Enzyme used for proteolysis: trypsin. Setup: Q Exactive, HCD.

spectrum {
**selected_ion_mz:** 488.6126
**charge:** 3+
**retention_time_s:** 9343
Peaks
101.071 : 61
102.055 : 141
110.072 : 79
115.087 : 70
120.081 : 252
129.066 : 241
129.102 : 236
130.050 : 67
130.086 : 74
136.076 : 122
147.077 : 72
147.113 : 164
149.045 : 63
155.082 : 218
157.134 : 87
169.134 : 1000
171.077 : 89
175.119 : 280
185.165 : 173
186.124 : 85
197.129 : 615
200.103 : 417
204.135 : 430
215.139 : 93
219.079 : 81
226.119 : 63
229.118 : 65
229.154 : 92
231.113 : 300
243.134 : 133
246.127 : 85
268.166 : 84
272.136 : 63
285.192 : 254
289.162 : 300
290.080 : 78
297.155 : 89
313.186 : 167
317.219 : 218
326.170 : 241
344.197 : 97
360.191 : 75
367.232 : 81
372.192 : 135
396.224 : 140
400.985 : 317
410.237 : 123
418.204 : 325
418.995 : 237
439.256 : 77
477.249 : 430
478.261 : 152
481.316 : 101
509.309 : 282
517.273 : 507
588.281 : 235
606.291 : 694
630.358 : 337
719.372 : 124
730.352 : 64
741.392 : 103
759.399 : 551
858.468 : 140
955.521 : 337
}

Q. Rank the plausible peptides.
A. AGALPVPVEIVENR [99%]

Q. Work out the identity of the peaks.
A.
| m/z | ion |
|---|---|
| 101.071 | a2 |
| 102.055 | imm(E) |
| 129.066 | b2 |
| 175.119 | y1 |
| 200.103 | b3 |
| 272.136 | y2-NH3 |
| 285.192 | a4 |
| 289.162 | y2 |
| 313.186 | b4 |
| 326.170 | internal PVE |
| 410.237 | b5 |
| 418.204 | y3 |
| 439.256 | internal PVEI |
| 478.261 | y8 2+ |
| 481.316 | a6 |
| 509.309 | b6 |
| 517.273 | y4 |
| 630.358 | y5 |
| 741.392 | y6-H2O |
| 759.399 | y6 |
| 858.468 | y7 |
| 955.521 | y8 |

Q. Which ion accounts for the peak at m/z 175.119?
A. The signal at m/z 175.119 corresponds to y1, namely the last residue (R), charge 1+.

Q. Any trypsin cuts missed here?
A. Count: 0.

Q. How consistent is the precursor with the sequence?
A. We calculate m/z 488.6121, so the error is +1.1 ppm.

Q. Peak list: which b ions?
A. b2, b3, b4, b5 and b6.